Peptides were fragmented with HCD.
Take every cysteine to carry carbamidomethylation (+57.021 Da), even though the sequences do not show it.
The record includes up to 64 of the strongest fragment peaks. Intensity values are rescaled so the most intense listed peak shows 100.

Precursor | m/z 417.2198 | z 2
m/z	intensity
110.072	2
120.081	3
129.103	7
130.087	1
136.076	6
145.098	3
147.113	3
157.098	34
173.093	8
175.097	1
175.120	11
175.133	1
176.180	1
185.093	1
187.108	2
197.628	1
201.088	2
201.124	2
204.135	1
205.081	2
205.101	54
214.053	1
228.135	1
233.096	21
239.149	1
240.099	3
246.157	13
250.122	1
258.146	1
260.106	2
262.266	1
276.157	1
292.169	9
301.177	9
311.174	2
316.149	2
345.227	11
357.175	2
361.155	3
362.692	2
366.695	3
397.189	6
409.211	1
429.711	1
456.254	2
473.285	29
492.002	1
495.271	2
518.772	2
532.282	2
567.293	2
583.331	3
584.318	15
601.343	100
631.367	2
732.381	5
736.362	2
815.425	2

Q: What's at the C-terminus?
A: R (arginine).

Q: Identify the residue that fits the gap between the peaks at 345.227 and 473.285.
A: The two peaks differ by 128.058; this matches glutamine (Q), residue mass 128.059.

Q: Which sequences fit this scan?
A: TMQQVAR (0.99)

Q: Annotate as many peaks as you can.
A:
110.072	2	n/a
120.081	3	n/a
129.103	7	n/a
130.087	1	n/a
136.076	6	n/a
145.098	3	n/a
147.113	3	n/a
157.098	34	n/a
173.093	8	n/a
175.097	1	n/a
175.120	11	y1+
175.133	1	n/a
176.180	1	n/a
185.093	1	n/a
187.108	2	n/a
197.628	1	n/a
201.088	2	n/a
201.124	2	n/a
204.135	1	n/a
205.081	2	n/a
205.101	54	a2+
214.053	1	n/a
228.135	1	QV internal
233.096	21	b2+
239.149	1	n/a
240.099	3	n/a
246.157	13	y2+
250.122	1	n/a
258.146	1	n/a
260.106	2	MQ internal
262.266	1	n/a
276.157	1	n/a
292.169	9	n/a
301.177	9	y5++
311.174	2	n/a
316.149	2	n/a
345.227	11	y3+
357.175	2	n/a
361.155	3	b3+
362.692	2	n/a
366.695	3	y6++
397.189	6	n/a
409.211	1	n/a
429.711	1	n/a
456.254	2	y4-NH3+
473.285	29	y4+
492.002	1	n/a
495.271	2	n/a
518.772	2	n/a
532.282	2	n/a
567.293	2	n/a
583.331	3	n/a
584.318	15	y5-NH3+
601.343	100	y5+
631.367	2	n/a
732.381	5	y6+
736.362	2	n/a
815.425	2	n/a

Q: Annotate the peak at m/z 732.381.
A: m/z 732.381 is due to y6+, that is, the last 6 residues (MQQVAR), charge 1+.

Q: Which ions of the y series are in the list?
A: y1, y2, y3, y4, y5 and y6.